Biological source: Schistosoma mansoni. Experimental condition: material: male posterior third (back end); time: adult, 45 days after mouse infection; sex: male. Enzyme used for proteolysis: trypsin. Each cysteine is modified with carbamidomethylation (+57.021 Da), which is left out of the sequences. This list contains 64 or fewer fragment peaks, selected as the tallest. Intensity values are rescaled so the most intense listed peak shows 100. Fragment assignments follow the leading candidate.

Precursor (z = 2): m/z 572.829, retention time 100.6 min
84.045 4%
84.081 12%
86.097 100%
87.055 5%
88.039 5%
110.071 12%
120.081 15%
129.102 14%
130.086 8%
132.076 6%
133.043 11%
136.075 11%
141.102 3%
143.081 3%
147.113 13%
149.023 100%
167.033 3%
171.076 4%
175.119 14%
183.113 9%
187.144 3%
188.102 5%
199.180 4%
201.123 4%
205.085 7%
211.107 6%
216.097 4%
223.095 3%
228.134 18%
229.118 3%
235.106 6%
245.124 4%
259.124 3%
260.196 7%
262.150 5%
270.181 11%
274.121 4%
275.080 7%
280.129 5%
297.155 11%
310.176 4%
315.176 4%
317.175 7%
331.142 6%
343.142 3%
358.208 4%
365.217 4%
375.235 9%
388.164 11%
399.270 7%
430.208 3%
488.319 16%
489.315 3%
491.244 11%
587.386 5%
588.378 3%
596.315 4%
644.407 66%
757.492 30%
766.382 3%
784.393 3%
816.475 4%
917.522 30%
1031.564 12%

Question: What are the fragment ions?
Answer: 175.119 is y1; 262.150 is y2; 375.235 is y3; 488.319 is y4; 587.386 is y5; 644.407 is y6; 757.492 is y7; 917.522 is y8; 1031.564 is y9; 228.134 is b2; 388.164 is b3; 245.124 is y2-NH3; 358.208 is y3-NH3; 211.107 is b2-NH3; 183.113 is internal LS-H2O; 201.123 is internal LS; 270.181 is internal LGV; 274.121 is internal CL; 275.080 is internal NC; 331.142 is internal CLG; 430.208 is internal CLGV; 86.097 is imm(L/I); 87.055 is imm(N); 133.043 is imm(C(cam))

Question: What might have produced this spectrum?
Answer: INCLGVILSR
Match probability: 99%